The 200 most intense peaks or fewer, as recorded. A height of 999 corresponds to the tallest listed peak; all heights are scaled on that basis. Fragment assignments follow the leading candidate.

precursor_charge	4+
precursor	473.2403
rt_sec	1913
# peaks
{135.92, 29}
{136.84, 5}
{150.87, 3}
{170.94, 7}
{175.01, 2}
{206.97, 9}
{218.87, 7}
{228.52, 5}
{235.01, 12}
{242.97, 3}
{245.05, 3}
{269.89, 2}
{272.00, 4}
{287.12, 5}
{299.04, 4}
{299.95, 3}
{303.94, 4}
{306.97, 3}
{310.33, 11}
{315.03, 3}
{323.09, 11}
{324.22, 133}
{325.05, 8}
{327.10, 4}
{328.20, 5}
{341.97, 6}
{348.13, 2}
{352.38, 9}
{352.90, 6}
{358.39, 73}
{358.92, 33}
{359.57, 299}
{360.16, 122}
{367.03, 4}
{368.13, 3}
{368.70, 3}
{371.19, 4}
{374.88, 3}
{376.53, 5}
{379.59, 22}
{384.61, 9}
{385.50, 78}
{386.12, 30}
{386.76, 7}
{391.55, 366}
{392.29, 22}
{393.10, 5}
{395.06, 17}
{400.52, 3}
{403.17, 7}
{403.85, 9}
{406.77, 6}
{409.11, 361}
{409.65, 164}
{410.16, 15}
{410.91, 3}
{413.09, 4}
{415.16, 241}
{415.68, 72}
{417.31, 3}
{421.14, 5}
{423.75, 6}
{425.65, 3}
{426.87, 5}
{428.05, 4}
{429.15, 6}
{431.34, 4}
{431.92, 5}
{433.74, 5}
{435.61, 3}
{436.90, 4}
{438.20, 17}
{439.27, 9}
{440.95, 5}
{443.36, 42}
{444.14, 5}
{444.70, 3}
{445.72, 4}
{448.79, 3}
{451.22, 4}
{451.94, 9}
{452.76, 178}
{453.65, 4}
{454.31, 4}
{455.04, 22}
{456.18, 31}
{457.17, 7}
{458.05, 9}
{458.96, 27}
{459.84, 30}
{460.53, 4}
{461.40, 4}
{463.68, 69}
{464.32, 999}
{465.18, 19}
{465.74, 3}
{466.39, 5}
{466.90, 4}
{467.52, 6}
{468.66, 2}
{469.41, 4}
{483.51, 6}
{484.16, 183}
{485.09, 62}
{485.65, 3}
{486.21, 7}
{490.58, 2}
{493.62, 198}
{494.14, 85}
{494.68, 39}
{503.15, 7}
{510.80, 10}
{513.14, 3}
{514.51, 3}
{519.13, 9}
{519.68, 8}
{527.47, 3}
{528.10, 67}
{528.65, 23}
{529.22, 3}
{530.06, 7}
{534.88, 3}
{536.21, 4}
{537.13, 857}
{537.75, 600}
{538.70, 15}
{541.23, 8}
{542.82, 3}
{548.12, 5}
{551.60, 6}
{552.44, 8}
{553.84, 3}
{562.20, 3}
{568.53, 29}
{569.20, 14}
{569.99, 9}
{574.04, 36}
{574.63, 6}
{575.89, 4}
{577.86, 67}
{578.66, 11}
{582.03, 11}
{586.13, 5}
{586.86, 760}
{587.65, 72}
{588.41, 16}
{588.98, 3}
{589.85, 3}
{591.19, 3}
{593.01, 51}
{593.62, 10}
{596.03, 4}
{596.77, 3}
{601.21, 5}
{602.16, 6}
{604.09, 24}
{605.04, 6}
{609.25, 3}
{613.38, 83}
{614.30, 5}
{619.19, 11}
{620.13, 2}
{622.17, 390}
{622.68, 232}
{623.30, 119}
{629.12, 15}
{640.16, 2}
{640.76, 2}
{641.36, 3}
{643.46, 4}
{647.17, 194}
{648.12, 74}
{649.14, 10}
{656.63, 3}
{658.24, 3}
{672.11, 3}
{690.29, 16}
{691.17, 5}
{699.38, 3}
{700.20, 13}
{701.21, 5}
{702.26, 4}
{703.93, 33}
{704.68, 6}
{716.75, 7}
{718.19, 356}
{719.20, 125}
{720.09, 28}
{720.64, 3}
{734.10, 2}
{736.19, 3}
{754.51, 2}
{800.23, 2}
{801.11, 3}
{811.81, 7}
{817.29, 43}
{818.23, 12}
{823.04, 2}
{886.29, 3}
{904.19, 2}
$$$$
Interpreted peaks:
b9^2+ 452.76
y4 456.18
y4 isotope 457.17
y9^2+ 493.62
y10^2+ 537.13
y6-NH3 613.38
y6-NH3 isotope 614.30
b14^2+ 718.19
b8 817.29
b8 isotope 818.23
Proposed peptide: M(+15.99)SLIDLAGSERASSTHAK
Assignment confidence: 80%
Could also be: none found

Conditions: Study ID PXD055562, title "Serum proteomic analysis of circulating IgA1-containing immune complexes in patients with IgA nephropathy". The sample is from Homo sapiens. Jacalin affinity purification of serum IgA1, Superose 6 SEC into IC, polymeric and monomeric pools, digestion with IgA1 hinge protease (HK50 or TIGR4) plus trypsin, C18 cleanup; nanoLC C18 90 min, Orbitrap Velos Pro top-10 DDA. Sample details: material: blood serum; extract: polymeric IgA1 fraction. Digested with trypsin. Which instrument? LTQ Orbitrap Velos. Low-resolution MS/MS; allow 0.5 m/z on fragment masses.